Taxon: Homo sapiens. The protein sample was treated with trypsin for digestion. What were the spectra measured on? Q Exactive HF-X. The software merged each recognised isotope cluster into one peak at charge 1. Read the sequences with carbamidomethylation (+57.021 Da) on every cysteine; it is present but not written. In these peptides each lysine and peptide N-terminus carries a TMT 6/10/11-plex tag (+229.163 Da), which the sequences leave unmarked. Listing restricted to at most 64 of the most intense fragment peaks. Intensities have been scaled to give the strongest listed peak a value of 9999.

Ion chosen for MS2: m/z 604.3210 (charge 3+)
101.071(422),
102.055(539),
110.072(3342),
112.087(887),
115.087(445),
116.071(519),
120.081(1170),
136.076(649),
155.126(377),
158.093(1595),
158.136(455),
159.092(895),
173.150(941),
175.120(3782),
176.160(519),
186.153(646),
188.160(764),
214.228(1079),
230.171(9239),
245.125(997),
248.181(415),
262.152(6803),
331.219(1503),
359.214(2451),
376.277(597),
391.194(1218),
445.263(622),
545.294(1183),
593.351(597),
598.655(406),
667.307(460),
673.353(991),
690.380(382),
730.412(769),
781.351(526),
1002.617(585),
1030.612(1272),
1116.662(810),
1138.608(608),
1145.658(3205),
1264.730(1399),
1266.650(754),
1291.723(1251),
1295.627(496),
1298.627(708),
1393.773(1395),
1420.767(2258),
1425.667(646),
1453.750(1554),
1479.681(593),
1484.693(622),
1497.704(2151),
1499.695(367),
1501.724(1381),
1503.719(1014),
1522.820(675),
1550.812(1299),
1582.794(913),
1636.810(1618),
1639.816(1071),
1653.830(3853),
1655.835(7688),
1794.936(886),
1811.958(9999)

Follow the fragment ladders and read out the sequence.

The neutral mass of the precursor (m/z 604.3210, 3+) is 1809.941 Da.

y series, C-terminal end first, starting from the mass of water plus a proton (19.018):
y1 175.120: +156.102 = R
y2 262.152: +87.032 = S
y3 391.194: +129.042 = E
y5 667.307: +276.113 = a gap (could be E + F, in either order)
y6 781.351: +114.044 = N
y7 1138.608: +357.257 = K(+229.16)
Final y -> MH+: 672.34 = an unresolved gap

b-ion ladder, read starting at the N-terminus, from a single proton (1.007):
b1 359.214: +358.207 = E with the terminal +229.16
b2 545.294: +186.080 = W
b3 673.353: +128.059 = Q
b4 1030.612: +357.259 = K(+229.16)
b6 1291.723: +261.111 = a gap (could be F + N, in either order)
b7 1420.767: +129.044 = E
Step from the last b ion to MH+ less water: 372.17 = possibly W + W

b 1291.723 plus y 667.307 differs from the neutral mass plus two protons by 147.07 = F

It matches EWQKNFEESR, which is 1809.942 Da by calculation.

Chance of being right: 99%
Marked peaks: {"101.071": "imm(Q)", "102.055": "imm(E)", "112.087": "imm(R-NH3)", "120.081": "imm(F)", "158.093": "y1-NH3", "159.092": "imm(W)", "175.120": "y1", "230.171": "cleaved tag", "245.125": "y2-NH3", "262.152": "y2", "331.219": "a1", "359.214": "b1", "391.194": "y3", "545.294": "b2", "667.307": "y5", "673.353": "b3", "781.351": "y6", "1002.617": "a4", "1030.612": "b4", "1138.608": "y7", "1291.723": "b6", "1420.767": "b7"}